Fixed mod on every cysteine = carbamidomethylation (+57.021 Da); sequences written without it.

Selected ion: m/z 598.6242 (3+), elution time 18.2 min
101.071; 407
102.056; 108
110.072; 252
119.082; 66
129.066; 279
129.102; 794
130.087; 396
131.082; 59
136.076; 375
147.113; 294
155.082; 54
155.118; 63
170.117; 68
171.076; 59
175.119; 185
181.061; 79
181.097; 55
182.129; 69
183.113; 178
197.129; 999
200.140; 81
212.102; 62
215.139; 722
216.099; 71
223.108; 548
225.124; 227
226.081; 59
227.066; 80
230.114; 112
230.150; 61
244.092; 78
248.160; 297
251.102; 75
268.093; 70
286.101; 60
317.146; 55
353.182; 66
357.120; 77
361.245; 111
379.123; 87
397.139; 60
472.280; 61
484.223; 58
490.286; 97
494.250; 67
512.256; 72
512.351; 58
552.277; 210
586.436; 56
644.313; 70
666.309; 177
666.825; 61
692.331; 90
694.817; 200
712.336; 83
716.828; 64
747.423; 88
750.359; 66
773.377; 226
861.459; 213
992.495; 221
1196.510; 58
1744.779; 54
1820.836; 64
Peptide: ELQDSTQMNEKELTK [0.99]
Chemical formula: C73H124N20O30S | Monoisotopic mass: 1792.8513 Da | Species: Homo sapiens | Measured neutral mass: 1792.851 Da | Order not shown by the fragments: E1-Q3, D4-Q7, E10-K11
Peak annotations:
- 147.113: y(1)
- 248.160: y(2)
- 361.245: y(3)
- 490.286: y(4)
- 747.423: y(6)
- 861.459: y(7)
- 992.495: y(8)
- 712.336: y(12)²⁺
- 129.102: y(1)-H2O
- 130.087: y(1)-NH3
- 230.150: y(2)-H2O
- 472.280: y(4)-H2O
- 552.277: y(9)-NH3²⁺
- 225.124: b(2)-H2O
- 353.182: b(3)-H2O
- 102.056: a(1)
- 215.139: a(2)
- 317.146: int. STQ
- 101.071: Imm-Q

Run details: Taxonomy: Homo sapiens. Conditions of this sample: material: primary fibroblasts; treatment: untreated control; extract: cytoplasmic fraction; method: LC-MS/MS data-dependent, Q Exactive, label-free. Protease used: trypsin. Peptide fragmentation: HCD.